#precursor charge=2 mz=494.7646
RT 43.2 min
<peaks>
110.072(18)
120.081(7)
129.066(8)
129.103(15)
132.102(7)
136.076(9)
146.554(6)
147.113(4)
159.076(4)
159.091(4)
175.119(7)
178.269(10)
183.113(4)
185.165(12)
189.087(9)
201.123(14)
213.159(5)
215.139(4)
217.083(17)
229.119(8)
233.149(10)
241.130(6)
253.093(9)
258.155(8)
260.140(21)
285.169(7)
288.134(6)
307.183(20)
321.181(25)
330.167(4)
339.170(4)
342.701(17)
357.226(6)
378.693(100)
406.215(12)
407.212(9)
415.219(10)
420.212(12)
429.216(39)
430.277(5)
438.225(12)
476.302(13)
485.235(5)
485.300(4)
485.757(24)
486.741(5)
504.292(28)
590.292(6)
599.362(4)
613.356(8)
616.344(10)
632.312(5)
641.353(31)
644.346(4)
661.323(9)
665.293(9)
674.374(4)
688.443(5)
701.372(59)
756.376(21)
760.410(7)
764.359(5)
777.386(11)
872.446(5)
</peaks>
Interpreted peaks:
  110.072 immonium H
  120.081 immonium F
  132.102 y(1)+
  189.087 internal-DT-CO
  215.139 y(2)-H2O+
  217.083 internal-DT
  233.149 y(2)+
  241.130 b(2)-NH3+
  253.093 internal-HD
  258.155 b(2)+
  321.181 b(5)++
  330.167 y(3)-H2O+
  357.226 b(3)+
  378.693 b(6)++
  420.212 b(7)-H2O++
  429.216 b(7)++
  485.235 y(4)+
  485.757 precursor-H2O++
  504.292 b(4)+
  613.356 a(5)+
  632.312 y(5)+
  641.353 b(5)+
  756.376 b(6)+
Best match: TRVFHDTL
Certainty: 99%
Theoretical neutral mass: 987.5138 Da
Share of listed intensity explained: 51%
Bond coverage: 6 of 7
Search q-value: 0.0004
Organism: Homo sapiens
Neutral mass: 987.515 Da

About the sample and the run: Sample origin: Homo sapiens. Sample details: clinical group: acute myeloid leukemia; extract: HLA-bound peptides (immunoprecipitation). Peptides analyzed as is, no protease digest. The peptide ions were fragmented by HCD.